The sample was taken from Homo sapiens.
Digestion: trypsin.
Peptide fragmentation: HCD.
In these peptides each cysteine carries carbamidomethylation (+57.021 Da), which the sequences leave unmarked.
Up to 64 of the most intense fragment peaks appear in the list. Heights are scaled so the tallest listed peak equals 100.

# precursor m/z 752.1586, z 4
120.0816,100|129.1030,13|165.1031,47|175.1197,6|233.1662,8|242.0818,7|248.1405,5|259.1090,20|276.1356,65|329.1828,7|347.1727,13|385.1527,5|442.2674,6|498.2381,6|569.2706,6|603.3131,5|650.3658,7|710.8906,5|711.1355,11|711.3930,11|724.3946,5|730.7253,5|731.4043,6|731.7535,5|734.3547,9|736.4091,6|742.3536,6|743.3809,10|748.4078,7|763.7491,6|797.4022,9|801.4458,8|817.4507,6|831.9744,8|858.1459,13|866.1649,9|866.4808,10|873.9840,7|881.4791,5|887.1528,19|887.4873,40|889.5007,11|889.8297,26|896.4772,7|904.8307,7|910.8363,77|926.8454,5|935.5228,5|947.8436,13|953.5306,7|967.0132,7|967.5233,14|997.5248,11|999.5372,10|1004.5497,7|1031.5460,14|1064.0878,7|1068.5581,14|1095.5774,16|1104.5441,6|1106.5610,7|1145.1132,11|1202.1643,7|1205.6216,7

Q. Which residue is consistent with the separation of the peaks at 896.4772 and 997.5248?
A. The observed gap, 101.0476, agrees with the residue mass of threonine (T), 101.0477.

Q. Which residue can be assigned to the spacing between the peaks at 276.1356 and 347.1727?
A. The difference is 71.0371, which corresponds to alanine (A), residue mass 71.0371.

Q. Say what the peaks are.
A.
175.12 → y(1) +R
650.37 → y(5)
797.40 → y(6) +M(ox)
896.48 → y(7) +V
997.52 → y(8) +T
1068.56 → y(9) +A
1205.62 → y(10) +H
603.31 → y(10)^2+
873.98 → y(15)^2+
967.01 → y(16)^2+ +W
1031.55 → y(17)^2+ +E
1095.58 → y(18)^2+ +K
730.73 → y(18)^3+
1145.11 → y(19)^2+ +V
763.75 → y(19)^3+
801.45 → y(20)^3+ +I
858.15 → y(22)^3+ +GL
887.15 → y(23)^3+ +S
910.84 → y(24)^3+ +A
953.53 → y(25)^3+ +Q
276.14 → b(2) +FQ
347.17 → b(3) +A
999.54 → y(17)-CH4SO^2+
259.11 → b(2)-NH3
248.14 → a(2)
329.18 → internal-NTL
120.08 → Imm-F
887.49 → y(23)^3+ isotope
967.52 → y(16)^2+ isotope

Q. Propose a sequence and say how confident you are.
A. FQASGLIVKEWNSVKLHATVM(ox)NTLFR, confident